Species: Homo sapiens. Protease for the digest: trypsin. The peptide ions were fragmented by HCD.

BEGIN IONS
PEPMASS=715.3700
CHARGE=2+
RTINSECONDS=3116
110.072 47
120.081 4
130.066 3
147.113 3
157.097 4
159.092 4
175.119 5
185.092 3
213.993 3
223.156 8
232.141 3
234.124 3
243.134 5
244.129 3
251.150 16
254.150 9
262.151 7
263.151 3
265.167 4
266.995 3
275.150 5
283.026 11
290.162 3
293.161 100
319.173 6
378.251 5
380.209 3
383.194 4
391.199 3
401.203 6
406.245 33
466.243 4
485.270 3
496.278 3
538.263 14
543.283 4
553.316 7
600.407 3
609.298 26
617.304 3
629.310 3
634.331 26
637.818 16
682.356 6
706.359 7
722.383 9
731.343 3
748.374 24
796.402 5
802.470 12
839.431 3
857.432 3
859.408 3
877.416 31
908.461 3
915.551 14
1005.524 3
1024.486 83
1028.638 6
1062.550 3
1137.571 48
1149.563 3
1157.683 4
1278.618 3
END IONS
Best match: [Acetyl]-LHLFENPAFSGR
Reliability: secure
Modifications: acetylation on the N-terminus
Molecular formula: C66H96N18O18
Calculated mass: 1428.7150 Da
Precursor mass error: +7.3 ppm
Matched intensity: 71%
Cleavages seen: 10 of 11
Protein: Beta-crystallin B3 (CRYBB3, P26998)
Precursor neutral mass: 1428.725 Da
Peaks accounted for: 110.072 imm. H, 120.081 imm. F, 175.119 y1, 223.156 HL-CO internal, 232.141 y2, 251.150 HL internal, 265.167 a2, 275.150 b2-H2O, 293.161 b2, 319.173 y3, 378.251 a3, 406.245 b3, 466.243 y4, 553.316 b4, 617.304 y6-NH3, 629.310 y11-NH3++, 634.331 y6, 637.818 y11++, 682.356 b5, 706.359 precursor-H2O++, 731.343 y7-NH3, 748.374 y7, 796.402 b6, 859.408 y8-H2O, 877.416 y8, 1024.486 y9, 1137.571 y10